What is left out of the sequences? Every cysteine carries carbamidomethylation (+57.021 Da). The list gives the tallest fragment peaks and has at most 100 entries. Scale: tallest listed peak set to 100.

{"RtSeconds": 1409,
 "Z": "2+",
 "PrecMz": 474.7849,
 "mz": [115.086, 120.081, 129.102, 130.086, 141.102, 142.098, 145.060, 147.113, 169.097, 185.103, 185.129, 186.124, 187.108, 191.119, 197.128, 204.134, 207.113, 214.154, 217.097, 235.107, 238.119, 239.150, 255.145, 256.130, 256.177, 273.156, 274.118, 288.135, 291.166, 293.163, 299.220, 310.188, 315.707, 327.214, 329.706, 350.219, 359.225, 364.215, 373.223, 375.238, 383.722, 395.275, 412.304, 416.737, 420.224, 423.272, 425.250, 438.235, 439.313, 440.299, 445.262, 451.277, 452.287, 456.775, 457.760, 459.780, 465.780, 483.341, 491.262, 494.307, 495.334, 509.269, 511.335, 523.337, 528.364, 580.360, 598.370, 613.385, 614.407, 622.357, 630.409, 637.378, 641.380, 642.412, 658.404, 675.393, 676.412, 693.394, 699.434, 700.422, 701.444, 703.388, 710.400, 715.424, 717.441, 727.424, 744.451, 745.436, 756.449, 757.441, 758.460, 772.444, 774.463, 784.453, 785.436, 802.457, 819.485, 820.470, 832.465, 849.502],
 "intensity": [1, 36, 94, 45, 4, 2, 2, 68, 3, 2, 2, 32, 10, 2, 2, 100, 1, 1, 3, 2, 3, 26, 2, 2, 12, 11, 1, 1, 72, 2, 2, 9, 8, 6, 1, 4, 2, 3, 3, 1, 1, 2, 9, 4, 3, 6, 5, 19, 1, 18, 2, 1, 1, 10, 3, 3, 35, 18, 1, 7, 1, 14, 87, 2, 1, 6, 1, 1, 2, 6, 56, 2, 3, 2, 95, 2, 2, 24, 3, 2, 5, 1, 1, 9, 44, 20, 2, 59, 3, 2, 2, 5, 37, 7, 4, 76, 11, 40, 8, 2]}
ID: VRALAFSGK (prob. 0.99)
Modified residues: none; Chemical formula: C43H73N13O11; Calculated monoisotopic mass: 947.5553 Da; Share of listed intensity explained: 87%; Neutral mass: 947.555 Da; Stretches of unproven order: none
Annotated peaks:
ion	m/z
y1	147.113
y2	204.134
y3	291.166
y4	438.235
y5	509.269
y6	622.357
y7	693.394
y8	849.502
y8++	425.250
b2	256.177
b3	327.214
b4	440.299
b5	511.335
b6	658.404
b6++	329.706
b7	745.436
b7++	373.223
b8	802.457
y1-H2O	129.102
y1-NH3	130.086
y2-H2O	186.124
y2-NH3	187.108
y3-H2O	273.156
y4-H2O	420.224
y5-H2O	491.262
y8-NH3	832.465
y8-NH3++	416.737
b2-NH3	239.150
b3-NH3	310.188
b4-NH3	423.272
b5-NH3	494.307
b6-NH3	641.380
b7-H2O	727.424
b7-H2O++	364.215
b8-H2O	784.453
b8-NH3	785.436
a3	299.220
a4	412.304
a5	483.341
a6	630.409
a7	717.441
a8	774.463
p-H2O++	465.780
int SG	145.060
int AL	185.129
int FS-CO	207.113
int FS-H2O	217.097
int FS	235.107
imm(F)	120.081

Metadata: Sample details: run type: standard. Fragmentation = HCD. Origin: chemical peptide synthesis.